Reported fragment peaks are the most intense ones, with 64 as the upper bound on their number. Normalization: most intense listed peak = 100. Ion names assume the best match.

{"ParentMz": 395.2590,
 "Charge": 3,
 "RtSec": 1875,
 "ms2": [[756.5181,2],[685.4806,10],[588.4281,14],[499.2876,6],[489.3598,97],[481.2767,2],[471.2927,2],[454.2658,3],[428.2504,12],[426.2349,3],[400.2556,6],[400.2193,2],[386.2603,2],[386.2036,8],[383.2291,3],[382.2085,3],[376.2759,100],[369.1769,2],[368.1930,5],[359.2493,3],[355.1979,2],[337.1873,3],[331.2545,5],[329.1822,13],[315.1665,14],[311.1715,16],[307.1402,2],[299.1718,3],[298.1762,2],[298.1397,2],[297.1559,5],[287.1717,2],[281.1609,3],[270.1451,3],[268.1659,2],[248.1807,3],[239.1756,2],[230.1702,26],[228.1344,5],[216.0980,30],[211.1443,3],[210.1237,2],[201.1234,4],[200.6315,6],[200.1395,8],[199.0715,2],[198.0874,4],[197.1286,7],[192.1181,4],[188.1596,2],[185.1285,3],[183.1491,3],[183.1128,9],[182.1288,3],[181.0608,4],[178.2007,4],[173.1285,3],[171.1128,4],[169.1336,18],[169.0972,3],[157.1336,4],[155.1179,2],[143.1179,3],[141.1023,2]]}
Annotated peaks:
y1: 376.2759
y2: 489.3598
y3: 588.4281
y4: 685.4806
y5: 756.5181
b2: 201.1234
b3: 329.1822
b4: 428.2504
b5: 499.2876
y1-NH3: 359.2493
b2-H2O: 183.1128
b3-H2O: 311.1715
b5-H2O: 481.2767
a2: 173.1285
a4: 400.2556
a5: 471.2927
int. AP-CO: 141.1023
int. VA-CO: 143.1179
int. AP: 169.0972
int. PV-CO: 169.1336
int. VA: 171.1128
int. PV: 197.1286
int. SQ-H2O: 198.0874
int. QV-CO: 200.1395
int. SQ: 216.0980
int. QV: 228.1344
int. VAP: 268.1659
int. SQV-H2O: 297.1559
int. QVA: 299.1718
int. SQV: 315.1665
int. SQVA: 386.2036
whole tag: 230.1702
Assignment: LSQVAPVLK(tmt) [high, 99%]
Mods: a TMT 6/10/11-plex tag on K9
Bonds covered: 7 of 8
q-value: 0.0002
Source protein: Cysteine sulfinic acid decarboxylase (Csad, Q9DBE0)
Position in protein: 434-442
Organism: Mus musculus
Order taken from the database: L1-S2

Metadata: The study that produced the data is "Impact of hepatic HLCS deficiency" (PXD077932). The biological material was derived from Mus musculus. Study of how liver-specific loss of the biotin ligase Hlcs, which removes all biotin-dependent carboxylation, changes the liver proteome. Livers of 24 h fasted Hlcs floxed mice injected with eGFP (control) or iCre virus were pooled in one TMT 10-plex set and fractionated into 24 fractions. The sample: run type: fraction series; material: liver; genotype: Hlcs floxed; time: 24 h fasted; tmt mix: eGFP-injected control and iCre-injected Hlcs liver knockout; fraction: 2. The peptides come from proteins digested with trypsin. Instrument: Orbitrap Fusion Lumos; fragmentation: HCD.